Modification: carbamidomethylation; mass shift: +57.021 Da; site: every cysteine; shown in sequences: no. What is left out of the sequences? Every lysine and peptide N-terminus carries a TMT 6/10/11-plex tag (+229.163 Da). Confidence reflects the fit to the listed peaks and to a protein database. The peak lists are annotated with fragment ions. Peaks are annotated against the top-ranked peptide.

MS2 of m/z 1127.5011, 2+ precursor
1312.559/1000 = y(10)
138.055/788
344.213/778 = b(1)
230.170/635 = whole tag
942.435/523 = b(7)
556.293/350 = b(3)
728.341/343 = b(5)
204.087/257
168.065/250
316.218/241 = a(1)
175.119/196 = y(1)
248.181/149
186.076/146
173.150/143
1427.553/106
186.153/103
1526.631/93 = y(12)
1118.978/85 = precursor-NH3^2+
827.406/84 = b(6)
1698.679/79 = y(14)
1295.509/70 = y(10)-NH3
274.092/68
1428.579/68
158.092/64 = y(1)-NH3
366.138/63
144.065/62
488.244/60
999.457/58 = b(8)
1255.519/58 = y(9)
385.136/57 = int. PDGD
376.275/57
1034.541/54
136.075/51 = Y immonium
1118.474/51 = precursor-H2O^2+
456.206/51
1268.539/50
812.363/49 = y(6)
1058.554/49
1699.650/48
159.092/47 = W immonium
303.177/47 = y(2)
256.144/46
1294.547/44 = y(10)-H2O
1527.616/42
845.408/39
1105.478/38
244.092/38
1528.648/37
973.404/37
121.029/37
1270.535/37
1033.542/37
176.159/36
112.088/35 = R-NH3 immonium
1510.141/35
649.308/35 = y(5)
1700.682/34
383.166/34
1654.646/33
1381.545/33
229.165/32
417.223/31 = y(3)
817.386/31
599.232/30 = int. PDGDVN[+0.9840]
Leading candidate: NPDGDVN[+0.9840]GPWCYTMNQR
Assignment confidence: 99%
Modifications: deamidation on N7
Theoretical neutral mass: 2252.9782 Da
Bonds covered: 11 of 16
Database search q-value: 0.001
Source protein: Plasminogen (PLG, P80009)
Location: 56-72
Taxon: Canis lupus
Measured neutral mass: 2252.988 Da
Stretches of unproven order: P2-D3, G4-D5, P9-C11, T13-M14

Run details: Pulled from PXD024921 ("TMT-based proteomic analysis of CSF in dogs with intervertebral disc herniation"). The sample was prepared from Canis lupus familiaris. CSF proteins (35 µg) reduced, alkylated, acetone-precipitated, trypsin-digested, TMT 10-plex labelled with pooled internal standard (131); nano-LC on 50 cm PepMap C18, 120 min gradient, Q Exactive Plus positive DDA Top8. Sample conditions: material: cerebrospinal fluid; multiplexed groups: intervertebral disc herniation and healthy control, with pooled internal standard. Digestion enzyme: trypsin. The instrument used was Q Exactive Plus.